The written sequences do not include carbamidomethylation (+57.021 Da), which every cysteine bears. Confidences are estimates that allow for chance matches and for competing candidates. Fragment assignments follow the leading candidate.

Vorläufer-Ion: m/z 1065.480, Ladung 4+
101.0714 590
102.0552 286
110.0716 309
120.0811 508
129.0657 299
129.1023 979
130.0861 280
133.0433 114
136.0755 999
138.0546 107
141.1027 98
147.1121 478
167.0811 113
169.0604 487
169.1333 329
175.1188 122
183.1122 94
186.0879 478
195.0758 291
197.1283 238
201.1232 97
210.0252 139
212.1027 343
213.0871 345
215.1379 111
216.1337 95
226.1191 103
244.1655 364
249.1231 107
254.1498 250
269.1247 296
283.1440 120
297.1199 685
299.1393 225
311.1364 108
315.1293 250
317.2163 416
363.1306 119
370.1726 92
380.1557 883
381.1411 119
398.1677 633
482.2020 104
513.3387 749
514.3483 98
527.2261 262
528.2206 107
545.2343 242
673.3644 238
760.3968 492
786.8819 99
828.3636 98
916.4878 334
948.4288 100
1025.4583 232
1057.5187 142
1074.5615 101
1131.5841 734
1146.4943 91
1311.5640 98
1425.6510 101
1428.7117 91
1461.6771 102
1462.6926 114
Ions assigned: 147.1121 [y1 +K] | 317.2163 [y3 +GI] | 513.3387 [y5 +PV] | 673.3644 [y6 +C] | 760.3968 [y7 +S] | 916.4878 [y9 +GV] | 1074.5615 [y11 +GT] | 1131.5841 [y12 +G] | 315.1293 [b3 +EGQ] | 129.1023 [y1-H2O] | 130.0861 [y1-NH3] | 1057.5187 [y11-NH3] | 169.0604 [b2-H2O] | 297.1199 [b3-H2O] | 398.1677 [b4-H2O] | 545.2343 [b5-H2O] | 102.0552 [a1] | 169.1333 [int. PV-CO] | 183.1122 [int. LS-H2O] | 186.0879 [int. GQ] | 197.1283 [int. PV] | 201.1232 [int. LS] | 212.1027 [int. NP] | 213.0871 [int. PN(+0.98)] | 216.1337 [int. SK] | 249.1231 [int. TF] | 254.1498 [int. PVG] | 283.1440 [int. FY-CO] | 311.1364 [int. FY] | 101.0714 [immonium Q] | 110.0716 [immonium H] | 120.0811 [immonium F] | 133.0433 [immonium C(cam)] | 136.0755 [immonium Y]
Peptide call: EGQTFYYAEDYHQQYLSKNPN(+0.98)GYCGLGGTGVSCPVGIK - 0.40 / EGQTFYYAEDYHQQYLSKN(+0.98)PNGYCGLGGTGVSCPVGIK - 0.10 / EGQTFYYAEDYHQQ(+0.98)YLSKNPNGYCGLGGTGVSCPVGIK - 0.05 / EGQTFYYAEDYHQ(+0.98)QYLSKNPNGYCGLGGTGVSCPVGIK - 0.05
Too few site-determining ions to place the modification firmly.

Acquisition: Origin (species): Homo sapiens. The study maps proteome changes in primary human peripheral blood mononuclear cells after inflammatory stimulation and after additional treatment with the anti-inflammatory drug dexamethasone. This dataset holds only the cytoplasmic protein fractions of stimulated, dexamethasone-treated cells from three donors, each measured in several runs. Sample details: material: peripheral blood mononuclear cells; treatment: inflammatory stimulation plus dexamethasone; extract: cytoplasmic proteins. Enzyme used for proteolysis: trypsin. Fragmentation | HCD.